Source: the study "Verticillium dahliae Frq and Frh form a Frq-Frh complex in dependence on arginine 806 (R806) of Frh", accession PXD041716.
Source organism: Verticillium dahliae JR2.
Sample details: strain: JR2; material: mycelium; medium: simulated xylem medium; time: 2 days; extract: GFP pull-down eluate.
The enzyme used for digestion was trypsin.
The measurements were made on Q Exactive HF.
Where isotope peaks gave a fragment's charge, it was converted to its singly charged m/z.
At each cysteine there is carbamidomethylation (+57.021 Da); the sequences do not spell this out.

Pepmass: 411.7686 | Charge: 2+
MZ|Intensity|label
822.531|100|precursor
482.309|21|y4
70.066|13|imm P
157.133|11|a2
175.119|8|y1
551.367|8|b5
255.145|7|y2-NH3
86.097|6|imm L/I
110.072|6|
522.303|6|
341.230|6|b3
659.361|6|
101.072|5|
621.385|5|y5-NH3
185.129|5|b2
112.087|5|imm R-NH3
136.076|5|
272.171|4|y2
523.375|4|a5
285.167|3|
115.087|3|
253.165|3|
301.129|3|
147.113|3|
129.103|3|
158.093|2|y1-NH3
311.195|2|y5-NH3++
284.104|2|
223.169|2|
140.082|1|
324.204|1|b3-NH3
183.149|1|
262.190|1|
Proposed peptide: LARPLPR
Estimated confidence: 0.95
PTMs: none
Molecular formula: C37H67N13O8
Monoisotopic mass: 821.5236 Da
Precursor error: -1.1 ppm
Bond coverage: 4 of 6
From protein: Methylcrotonoyl-CoA carboxylase subunit alpha (BJF96_g6294, A0A2J8FHI3)
Order not shown by the fragments: L1-A2, P4-L5